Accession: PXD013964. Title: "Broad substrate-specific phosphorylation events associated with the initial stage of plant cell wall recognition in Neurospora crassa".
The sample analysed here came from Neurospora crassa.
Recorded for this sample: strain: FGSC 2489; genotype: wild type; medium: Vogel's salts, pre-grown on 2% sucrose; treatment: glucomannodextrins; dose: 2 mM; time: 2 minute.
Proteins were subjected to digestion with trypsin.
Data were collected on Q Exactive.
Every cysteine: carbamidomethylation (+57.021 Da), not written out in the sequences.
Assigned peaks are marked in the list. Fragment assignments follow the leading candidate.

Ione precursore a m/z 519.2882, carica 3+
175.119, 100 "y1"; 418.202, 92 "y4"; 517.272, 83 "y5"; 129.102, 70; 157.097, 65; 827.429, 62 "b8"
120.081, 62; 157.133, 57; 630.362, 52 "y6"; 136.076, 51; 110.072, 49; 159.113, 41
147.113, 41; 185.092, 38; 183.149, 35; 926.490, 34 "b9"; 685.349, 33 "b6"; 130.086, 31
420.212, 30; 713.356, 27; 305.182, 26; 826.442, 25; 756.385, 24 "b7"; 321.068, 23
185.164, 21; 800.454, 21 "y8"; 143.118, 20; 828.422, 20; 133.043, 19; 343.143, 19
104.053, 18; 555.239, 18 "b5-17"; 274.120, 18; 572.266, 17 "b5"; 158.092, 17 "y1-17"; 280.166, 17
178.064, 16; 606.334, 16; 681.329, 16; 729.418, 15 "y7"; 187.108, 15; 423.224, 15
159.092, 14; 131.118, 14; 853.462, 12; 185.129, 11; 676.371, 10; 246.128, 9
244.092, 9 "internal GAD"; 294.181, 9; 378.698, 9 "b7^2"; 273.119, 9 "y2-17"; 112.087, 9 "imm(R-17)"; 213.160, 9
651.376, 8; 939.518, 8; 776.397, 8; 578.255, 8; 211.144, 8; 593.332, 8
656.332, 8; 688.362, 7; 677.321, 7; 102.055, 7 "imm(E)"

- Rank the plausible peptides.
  {"KAEENIAAVIVGADR": "99%"}

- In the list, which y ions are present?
  y1, y4, y5, y6, y7 and y8.

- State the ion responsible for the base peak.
  That's y1 at m/z 175.119, in other words the last residue (R), charge 1+.

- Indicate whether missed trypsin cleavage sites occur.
  Yes: after K1 (1 in all).